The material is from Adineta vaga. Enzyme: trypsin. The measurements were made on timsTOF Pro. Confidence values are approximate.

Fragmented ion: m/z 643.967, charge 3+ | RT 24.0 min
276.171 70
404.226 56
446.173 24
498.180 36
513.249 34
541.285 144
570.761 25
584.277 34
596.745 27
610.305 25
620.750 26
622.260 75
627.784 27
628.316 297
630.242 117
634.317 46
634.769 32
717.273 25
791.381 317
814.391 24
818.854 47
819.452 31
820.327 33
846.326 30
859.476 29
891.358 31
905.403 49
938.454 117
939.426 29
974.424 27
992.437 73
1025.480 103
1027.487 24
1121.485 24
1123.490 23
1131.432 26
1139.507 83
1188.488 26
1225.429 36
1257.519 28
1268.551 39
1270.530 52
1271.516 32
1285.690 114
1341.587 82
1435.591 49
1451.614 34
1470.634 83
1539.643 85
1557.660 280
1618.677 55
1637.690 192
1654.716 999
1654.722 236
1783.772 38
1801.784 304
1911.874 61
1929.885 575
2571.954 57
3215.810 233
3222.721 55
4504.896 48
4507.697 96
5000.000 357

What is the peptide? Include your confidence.
KFPSESNDSFYSHTQR, firm

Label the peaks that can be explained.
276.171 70 b2
404.226 56 y3
446.173 24 ?
498.180 36 ?
513.249 34 y8^2
541.285 144 y4
570.761 25 y9^2
584.277 34 ?
596.745 27 ?
610.305 25 y5-H2O
620.750 26 ?
622.260 75 ?
627.784 27 y10^2
628.316 297 y5
630.242 117 internal PSESND
634.317 46 ?
634.769 32 ?
717.273 25 ?
791.381 317 y6
814.391 24 ?
818.854 47 y14-H2O^2
819.452 31 ?
820.327 33 ?
846.326 30 ?
859.476 29 ?
891.358 31 ?
905.403 49 b8
938.454 117 y7
939.426 29 ?
974.424 27 b9-H2O
992.437 73 b9
1025.480 103 y8
1027.487 24 ?
1121.485 24 b10-H2O
1123.490 23 y9-NH3
1131.432 26 ?
1139.507 83 b10
1188.488 26 ?
1225.429 36 ?
1257.519 28 ?
1268.551 39 ?
1270.530 52 ?
1271.516 32 ?
1285.690 114 ?
1341.587 82 y11
1435.591 49 ?
1451.614 34 ?
1470.634 83 y12
1539.643 85 y13-H2O
1557.660 280 y13
1618.677 55 ?
1637.690 192 y14-NH3
1654.716 999 y14
1654.722 236 ?
1783.772 38 y15-H2O
1801.784 304 y15
1911.874 61 ?
1929.885 575 precursor
2571.954 57 ?
3215.810 233 ?
3222.721 55 ?
4504.896 48 ?
4507.697 96 ?
5000.000 357 ?

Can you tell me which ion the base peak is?
m/z 1654.716 = y14; the last 14 residues (PSESNDSFYSHTQR), charge 1+.